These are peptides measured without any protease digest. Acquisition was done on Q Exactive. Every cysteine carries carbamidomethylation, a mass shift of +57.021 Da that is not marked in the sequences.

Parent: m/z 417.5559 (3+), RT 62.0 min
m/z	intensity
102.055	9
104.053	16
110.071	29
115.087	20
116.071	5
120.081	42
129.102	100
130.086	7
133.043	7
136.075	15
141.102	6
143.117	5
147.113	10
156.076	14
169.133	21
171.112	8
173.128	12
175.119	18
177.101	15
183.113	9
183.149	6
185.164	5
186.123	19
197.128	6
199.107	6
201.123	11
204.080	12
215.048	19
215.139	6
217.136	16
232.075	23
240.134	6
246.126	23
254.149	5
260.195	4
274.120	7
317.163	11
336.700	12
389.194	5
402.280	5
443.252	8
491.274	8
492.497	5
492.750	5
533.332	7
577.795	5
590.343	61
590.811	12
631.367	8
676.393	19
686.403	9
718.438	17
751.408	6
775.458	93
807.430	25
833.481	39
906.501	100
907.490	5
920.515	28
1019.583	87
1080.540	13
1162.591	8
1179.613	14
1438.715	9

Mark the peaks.
ion	m/z
imm M	104.053
imm C(cam)	133.043
a2	204.080
b2	232.075
a3	317.163
y3	402.280
y5	590.343
y6	718.438
y7	775.458
y8	906.501
y9	1019.583
y10-NH3	1162.591
y10	1179.613

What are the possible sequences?
ACLMGKGMKRV
How sure: 99%

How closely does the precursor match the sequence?
Calculated m/z 417.5559 implies an error of +0.1 ppm.

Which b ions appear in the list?
b2.

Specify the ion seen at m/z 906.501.
At m/z 906.501 the ion is y8, which denotes the last 8 residues (MGKGMKRV), charge 1+.

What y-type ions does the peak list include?
y3, y5, y6, y7, y8, y9 and y10.